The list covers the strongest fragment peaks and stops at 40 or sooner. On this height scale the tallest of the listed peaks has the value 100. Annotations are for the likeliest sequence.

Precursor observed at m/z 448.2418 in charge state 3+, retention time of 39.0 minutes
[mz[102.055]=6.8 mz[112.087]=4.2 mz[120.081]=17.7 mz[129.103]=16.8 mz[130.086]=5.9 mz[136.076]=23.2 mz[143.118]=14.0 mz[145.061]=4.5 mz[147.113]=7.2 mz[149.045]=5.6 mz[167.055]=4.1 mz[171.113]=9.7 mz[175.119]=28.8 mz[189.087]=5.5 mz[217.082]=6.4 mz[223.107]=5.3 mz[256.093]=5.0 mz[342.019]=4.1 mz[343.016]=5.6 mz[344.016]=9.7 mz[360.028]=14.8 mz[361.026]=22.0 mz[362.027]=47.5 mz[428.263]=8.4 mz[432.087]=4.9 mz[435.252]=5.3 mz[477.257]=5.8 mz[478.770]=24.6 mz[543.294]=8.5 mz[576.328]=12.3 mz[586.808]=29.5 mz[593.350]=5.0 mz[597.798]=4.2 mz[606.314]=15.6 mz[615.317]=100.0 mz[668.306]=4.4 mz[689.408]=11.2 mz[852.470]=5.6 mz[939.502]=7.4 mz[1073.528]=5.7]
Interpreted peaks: immonium E = 102.055, immonium R-NH3 = 112.087, immonium Y = 136.076, a2 = 143.118, int GS = 145.061, b2 = 171.113, y1 = 175.119, int SE-CO = 189.087, int SE = 217.082, y6++ = 435.252, y3-NH3 = 477.257, y7++ = 478.770, y8++ = 543.294, y4-NH3 = 576.328, y9++ = 586.808, y4 = 593.350, y10-H2O++ = 606.314, y10++ = 615.317, y5-NH3 = 689.408, y6-NH3 = 852.470, y7-NH3 = 939.502
Best match: LGSESYIVYRR
Est. probability: 99%
Close rivals: none close
Molecular formula: C60H95N17O18
Calculated mass: 1341.7041 Da
Intensity explained: 63%
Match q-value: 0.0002

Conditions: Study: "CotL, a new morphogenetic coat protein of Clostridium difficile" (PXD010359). Species: Clostridioides difficile 630. Recorded for this sample: strain: 630; material: spores; extract: total spore proteins, urea 8 M. The proteins underwent trypsin digestion. How were the spectra acquired? On Q Exactive HF, using HCD.